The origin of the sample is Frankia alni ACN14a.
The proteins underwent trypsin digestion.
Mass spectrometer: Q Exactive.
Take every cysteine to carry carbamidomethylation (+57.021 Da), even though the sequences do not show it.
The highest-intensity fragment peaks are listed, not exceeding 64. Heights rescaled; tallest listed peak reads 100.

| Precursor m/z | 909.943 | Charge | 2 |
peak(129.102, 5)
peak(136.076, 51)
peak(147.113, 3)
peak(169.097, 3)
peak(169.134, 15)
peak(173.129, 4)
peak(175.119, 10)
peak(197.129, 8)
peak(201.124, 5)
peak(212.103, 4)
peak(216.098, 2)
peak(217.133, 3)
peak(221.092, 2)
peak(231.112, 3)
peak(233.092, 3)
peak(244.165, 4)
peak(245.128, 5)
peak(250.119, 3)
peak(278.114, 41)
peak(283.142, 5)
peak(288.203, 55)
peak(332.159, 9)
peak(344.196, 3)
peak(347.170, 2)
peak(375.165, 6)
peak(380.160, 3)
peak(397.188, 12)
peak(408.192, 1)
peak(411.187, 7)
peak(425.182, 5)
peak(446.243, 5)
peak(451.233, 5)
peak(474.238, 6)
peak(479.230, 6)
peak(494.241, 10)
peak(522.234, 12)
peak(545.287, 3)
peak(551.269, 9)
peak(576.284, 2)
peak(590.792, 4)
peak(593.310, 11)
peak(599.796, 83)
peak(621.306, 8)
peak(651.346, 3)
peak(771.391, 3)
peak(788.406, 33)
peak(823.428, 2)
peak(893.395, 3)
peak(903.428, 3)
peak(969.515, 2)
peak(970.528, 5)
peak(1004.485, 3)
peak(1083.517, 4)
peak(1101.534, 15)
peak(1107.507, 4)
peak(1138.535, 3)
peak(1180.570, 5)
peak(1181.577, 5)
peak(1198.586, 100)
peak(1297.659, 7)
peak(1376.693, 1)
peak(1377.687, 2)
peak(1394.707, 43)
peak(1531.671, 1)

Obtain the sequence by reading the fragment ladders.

Charge 2+ and m/z 909.943 put the neutral mass of the precursor at 1817.871 Da.

y series from the C-terminal end, starting value H2O + H+ (19.018):
y1 175.119: +156.101 = R
y2 288.203: +113.084 = L/I
y? 651.346: +363.143 = a gap (residues unknown)
y? 788.406: +137.060 = H
y? 903.428: +115.022 = D
y? 1004.485: +101.057 = T
y? 1101.534: +97.049 = P
y? 1198.586: +97.052 = P
y? 1297.659: +99.073 = V
y? 1394.707: +97.048 = P
Difference between MH+ and the last y ion: 424.17 = a gap (residues unknown)

Take a proton (1.007) as the start and read the b series from the N-terminus:
b? 278.114: +277.107 = a gap that may be N + Y (this step gives no order)
b? 425.182: +147.068 = F
b? 522.234: +97.052 = P
b? 621.306: +99.072 = V

That gives [277.107 Da]FPVPPTDH[363.143 Da]LR; these steps do not settle the rest. Each L may be isoleucine.

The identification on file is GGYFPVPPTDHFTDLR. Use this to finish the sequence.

277.107 Da is GGY, whose residues add up to 277.106.
363.143 Da is FTD, whose residues add up to 363.143.
Its calculated mass is 1817.874 Da, and the precursor gives 1817.871.

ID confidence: almost certain
Assignments:
ion	m/z
imm(Y)	136.08
internal PV-CO	169.13
y1	175.12
internal PV	197.13
internal FP-CO	217.13
internal GY	221.09
internal FP	245.13
a3	250.12
b3	278.11
y2	288.20
internal FPV	344.20
a4	397.19
internal YFP	408.19
internal PPTD	411.19
b4	425.18
a5	494.24
b5	522.23
y9++	551.27
y10-H2O++	590.79
a6	593.31
y10++	599.80
b6	621.31
y5	651.35
y13++	771.39
y6	788.41
y7	903.43
y8	1004.49
y9-H2O	1083.52
y9	1101.53
y10-H2O	1180.57
y10-H2O iso1	1181.58
y10	1198.59
y11	1297.66
y12-H2O	1376.69
y12-NH3	1377.69
y12	1394.71